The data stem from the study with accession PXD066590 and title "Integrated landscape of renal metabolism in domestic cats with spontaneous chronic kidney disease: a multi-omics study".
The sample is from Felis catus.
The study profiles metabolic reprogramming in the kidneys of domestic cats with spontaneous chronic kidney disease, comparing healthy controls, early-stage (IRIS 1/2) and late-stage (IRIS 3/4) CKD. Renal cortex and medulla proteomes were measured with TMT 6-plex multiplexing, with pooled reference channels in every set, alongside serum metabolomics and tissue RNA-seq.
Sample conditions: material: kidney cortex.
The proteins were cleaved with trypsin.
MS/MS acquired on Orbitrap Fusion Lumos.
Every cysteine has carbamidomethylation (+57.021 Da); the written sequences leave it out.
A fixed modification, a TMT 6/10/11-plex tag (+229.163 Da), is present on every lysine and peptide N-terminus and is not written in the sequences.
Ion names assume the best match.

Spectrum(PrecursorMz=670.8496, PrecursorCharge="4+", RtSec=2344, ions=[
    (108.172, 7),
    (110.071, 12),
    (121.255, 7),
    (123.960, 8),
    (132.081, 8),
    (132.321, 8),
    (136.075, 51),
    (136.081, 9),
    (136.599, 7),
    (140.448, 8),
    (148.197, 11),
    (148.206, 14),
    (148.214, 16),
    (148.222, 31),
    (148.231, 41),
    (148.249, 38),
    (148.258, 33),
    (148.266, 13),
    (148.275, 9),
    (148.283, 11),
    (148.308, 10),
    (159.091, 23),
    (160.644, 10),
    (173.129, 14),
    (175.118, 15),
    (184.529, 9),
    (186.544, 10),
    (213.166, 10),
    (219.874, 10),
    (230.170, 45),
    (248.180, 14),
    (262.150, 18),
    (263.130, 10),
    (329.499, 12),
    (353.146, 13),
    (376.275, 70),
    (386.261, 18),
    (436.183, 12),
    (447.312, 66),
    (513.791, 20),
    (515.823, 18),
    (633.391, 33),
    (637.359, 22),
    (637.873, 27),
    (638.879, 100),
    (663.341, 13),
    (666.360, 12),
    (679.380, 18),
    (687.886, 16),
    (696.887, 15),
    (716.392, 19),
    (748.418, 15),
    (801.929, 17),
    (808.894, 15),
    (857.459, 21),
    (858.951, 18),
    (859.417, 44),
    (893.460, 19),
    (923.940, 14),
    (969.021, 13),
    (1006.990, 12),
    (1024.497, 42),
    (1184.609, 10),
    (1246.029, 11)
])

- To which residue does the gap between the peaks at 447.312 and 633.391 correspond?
  The gap comes to 186.079. The residue that fits is tryptophan (W), residue mass 186.079.

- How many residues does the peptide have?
  Number of residues: 18.

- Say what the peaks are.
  [(376.275, "y1"), (447.312, "y2"), (633.391, "y3"), (748.418, "y4"), (515.823, "b5 2+"), (637.359, "b7 2+"), (687.886, "b8 2+"), (716.392, "b9 2+"), (801.929, "b11 2+"), (858.951, "b12 2+"), (1024.497, "b15 2+"), (679.380, "b8-NH3 2+"), (893.460, "b13-H2O 2+"), (159.091, "imm(W)"), (230.170, "tag ion")]

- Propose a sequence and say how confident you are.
  DQTVKENTGGNNSEDWAK - 0.99

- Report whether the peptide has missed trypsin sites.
  It contains 1, located after K5.

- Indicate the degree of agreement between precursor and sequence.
  A theoretical m/z of 670.8500 puts the error at -0.6 ppm.

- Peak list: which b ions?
  b5, b7, b8, b9, b11, b12 and b15.